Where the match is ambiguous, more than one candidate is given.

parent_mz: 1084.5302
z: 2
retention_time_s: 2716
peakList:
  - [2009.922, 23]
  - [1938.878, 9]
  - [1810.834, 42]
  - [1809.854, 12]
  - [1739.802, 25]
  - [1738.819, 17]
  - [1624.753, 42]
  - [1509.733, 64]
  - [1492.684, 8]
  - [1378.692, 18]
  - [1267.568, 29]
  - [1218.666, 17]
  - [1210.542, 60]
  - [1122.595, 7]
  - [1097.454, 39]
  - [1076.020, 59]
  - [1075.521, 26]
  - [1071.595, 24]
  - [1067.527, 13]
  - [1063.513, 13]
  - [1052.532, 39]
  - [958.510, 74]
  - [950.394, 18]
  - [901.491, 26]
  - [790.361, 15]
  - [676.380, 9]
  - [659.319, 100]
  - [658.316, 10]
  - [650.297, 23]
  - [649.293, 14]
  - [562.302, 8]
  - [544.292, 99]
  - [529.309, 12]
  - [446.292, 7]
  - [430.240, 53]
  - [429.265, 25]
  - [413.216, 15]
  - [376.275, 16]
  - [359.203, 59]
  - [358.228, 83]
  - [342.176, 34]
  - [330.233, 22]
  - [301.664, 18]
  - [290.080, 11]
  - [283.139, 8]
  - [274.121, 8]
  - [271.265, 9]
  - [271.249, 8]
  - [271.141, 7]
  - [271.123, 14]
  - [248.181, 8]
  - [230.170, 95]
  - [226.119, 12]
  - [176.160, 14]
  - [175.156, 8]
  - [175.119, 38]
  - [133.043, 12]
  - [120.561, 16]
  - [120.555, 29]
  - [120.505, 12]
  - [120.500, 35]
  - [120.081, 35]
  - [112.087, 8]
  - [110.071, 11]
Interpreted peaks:
- y1 +R, 175.119
- y3 +PS, 359.203
- y4 +A, 430.240
- y5 +V, 529.309
- y6 +F, 676.380
- y8 +PQ, 901.491
- y9 +G, 958.510
- y10 +I, 1071.595
- y11 +F, 1218.666
- y12 +C(cam), 1378.692
- y13 +M, 1509.733
- y14 +D, 1624.753
- y15 +D, 1739.802
- y16 +A, 1810.834
- b1 +(tmt)-Q, 358.228
- b2 +A, 429.265
- b3 +D, 544.292
- b4 +D, 659.319
- b5 +M, 790.361
- b6 +C(cam), 950.394
- b7 +F, 1097.454
- b8 +I, 1210.542
- b9 +G, 1267.568
- b11 +PQ, 1492.684
- b13 +FV, 1738.819
- b14 +A, 1809.854
- y3-NH3, 342.176
- y4-NH3, 413.216
- a1, 330.233
- parent-H2O++, 1075.521
- parent-NH3++, 1076.020
- internal PQ, 226.119
- internal GPQ, 283.139
- R-NH3 immonium, 112.087
- F immonium, 120.081
- C(cam) immonium, 133.043
- whole tag, 230.170
Rank 1: (tmt)-QADDMC(cam)FIGPQFVAPSR
Probability: 0.99
Close rivals: none in contention
Modifications: a TMT 6/10/11-plex tag on the N-terminus and carbamidomethylation on C6 | Calculated monoisotopic mass: 2167.0393 Da | Mass error: +3.0 ppm | Backbone bonds with an ion: 14 of 16 | Protein match: Taurine--pyruvate aminotransferase (DQK91_07535, A0A6P1ZJ40) | Position in protein: 73-89 | Taxon: Oceanidesulfovibrio marinus | Observed mass: 2167.046 Da | Order not shown by the fragments: P10-Q11, P15-S16

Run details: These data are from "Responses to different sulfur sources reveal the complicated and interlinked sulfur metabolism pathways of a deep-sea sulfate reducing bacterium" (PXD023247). Source species: Oceanidesulfovibrio marinus. Conditions of this sample: run type: fraction series; strain: CS1; material: cells. Digestion of the proteins employed trypsin. MS2 spectra: HCD, acquired on Q Exactive Plus.